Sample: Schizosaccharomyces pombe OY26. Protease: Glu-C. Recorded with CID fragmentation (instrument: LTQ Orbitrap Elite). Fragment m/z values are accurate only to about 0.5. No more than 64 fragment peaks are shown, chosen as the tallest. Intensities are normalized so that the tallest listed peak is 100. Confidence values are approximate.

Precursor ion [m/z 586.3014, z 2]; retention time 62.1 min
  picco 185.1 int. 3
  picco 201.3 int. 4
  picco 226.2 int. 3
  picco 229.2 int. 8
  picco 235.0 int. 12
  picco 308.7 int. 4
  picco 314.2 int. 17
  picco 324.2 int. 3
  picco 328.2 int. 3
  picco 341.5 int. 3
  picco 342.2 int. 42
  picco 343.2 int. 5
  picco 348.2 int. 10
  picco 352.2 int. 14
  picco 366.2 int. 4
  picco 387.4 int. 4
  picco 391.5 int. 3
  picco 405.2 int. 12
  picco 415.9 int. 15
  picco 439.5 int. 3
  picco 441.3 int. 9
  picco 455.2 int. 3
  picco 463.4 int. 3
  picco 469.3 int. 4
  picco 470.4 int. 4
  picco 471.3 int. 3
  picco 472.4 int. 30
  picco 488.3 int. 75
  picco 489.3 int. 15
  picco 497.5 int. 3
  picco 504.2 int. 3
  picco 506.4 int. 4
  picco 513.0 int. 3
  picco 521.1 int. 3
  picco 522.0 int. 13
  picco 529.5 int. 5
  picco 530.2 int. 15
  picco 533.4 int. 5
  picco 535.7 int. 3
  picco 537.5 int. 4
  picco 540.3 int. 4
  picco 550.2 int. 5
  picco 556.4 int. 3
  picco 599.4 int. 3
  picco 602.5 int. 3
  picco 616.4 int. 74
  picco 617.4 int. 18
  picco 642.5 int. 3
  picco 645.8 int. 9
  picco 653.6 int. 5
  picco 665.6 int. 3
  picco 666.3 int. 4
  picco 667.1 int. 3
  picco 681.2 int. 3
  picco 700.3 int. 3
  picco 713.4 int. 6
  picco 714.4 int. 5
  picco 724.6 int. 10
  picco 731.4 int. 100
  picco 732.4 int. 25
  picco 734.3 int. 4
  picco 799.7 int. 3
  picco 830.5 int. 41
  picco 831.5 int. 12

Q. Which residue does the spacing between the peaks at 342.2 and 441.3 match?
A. The interval measures 99.1 and matches valine (V), residue mass 99.1.

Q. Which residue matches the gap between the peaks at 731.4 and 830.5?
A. The peaks are 99.1 apart, matching valine (V) with residue mass 99.1.

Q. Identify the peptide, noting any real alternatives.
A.
1) [Acetyl]-ADLVDKPRSE: secure, 99%

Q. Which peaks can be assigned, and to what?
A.
731.4 → y6
488.3 → y4
616.4 → y5
342.2 → b3
830.5 → y7
472.4 → y8(2+)
732.4 → y6 iso1
617.4 → y5 iso1
314.2 → a3
415.9 → y7(2+)
489.3 → y4 iso1
235.0 → y2
831.5 → y7 iso1
441.3 → b4
229.2 → b2
713.4 → y6-H2O
556.4 → b5
324.2 → b3-H2O
599.4 → y5-NH3